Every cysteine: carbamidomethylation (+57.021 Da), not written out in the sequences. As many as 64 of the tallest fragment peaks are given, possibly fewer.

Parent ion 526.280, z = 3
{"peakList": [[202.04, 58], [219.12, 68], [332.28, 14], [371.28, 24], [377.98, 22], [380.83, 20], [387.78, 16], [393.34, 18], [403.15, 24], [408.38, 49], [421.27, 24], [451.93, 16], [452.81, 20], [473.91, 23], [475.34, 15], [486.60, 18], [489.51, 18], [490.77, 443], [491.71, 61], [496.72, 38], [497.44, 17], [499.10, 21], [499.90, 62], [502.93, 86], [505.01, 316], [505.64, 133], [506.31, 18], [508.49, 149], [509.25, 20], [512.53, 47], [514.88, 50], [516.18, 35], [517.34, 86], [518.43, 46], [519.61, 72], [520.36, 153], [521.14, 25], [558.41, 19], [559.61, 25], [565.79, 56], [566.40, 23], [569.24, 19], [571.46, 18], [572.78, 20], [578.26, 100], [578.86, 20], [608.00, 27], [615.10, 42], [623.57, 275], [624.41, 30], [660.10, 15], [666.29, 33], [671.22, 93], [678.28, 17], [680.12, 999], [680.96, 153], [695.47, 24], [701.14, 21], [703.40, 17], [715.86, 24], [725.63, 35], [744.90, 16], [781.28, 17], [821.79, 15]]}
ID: AM[Oxidation]IDDAEEKGLLKK
Estimated confidence: near certain, 99%
Lower-ranked matches: none in contention
Modifications: oxidation on M2; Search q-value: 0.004; Order taken from the database: A6-E7, E8-K13
Fragment matches:
219.12: b2
371.28: y3-NH3
408.38: y7^2
502.93: y13^3
508.49: y9^2
520.36: prec-H2O^3
565.79: y10^2
623.57: y11^2
671.22: y12-H2O^2 or y12-NH3^2
680.12: y12^2
715.86: b13^2

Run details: Sampled organism(s): Eubacterium limosum. The sample: strain: ATCC 8486; genome: CP019962.1; material: cells; treatment: gamma-butyrobetaine as growth substrate; dose: 50 mM; medium: defined anaerobic low salt medium. enzyme=trypsin. Analysis was carried out on Orbitrap Fusion. The fragment scans are low resolution (about ±0.5 m/z).